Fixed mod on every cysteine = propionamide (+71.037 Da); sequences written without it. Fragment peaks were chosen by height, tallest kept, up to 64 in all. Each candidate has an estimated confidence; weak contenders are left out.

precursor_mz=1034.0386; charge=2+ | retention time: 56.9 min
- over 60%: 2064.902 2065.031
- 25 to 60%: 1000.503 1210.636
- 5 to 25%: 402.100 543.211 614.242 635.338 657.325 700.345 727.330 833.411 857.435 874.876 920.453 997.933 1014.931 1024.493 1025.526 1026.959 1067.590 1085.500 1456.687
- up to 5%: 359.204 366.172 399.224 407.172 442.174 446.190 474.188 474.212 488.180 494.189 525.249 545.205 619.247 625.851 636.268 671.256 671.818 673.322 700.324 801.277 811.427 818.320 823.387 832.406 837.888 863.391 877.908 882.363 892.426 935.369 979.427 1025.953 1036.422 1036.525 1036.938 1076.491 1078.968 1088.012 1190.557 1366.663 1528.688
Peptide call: ALEQSQSLPLPAPTSTSPSR (prob. 0.90)
Monoisotopic mass: 2066.0644 Da
Bond coverage: 5 of 19
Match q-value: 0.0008
Protein: Guanine nucleotide exchange factor DBS (MCF2L, O15068)
Protein positions: 959-978
Species: Homo sapiens
Observed mass: 2066.063 Da
Stretches of unproven order: A1-Q6, S7-L8, P9-L10, P11-A12, P13-S17, P18-R20
Assignments: {"359.204": "y3", "657.325": "b6", "727.330": "b7-17", "832.406": "y8", "857.435": "b8", "1000.503": "y10", "1025.526": "p-17^2", "1067.590": "b10", "1210.636": "y12"}

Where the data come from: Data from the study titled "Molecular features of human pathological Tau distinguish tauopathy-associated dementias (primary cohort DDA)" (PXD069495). Sample source (organism): Homo sapiens. Recorded for this sample: material: cerebral cortex; clinical group: chronic traumatic encephalopathy; extract: sarkosyl-insoluble fraction. The protein sample was treated with trypsin for digestion. The instrument in this experiment was timsTOF Pro.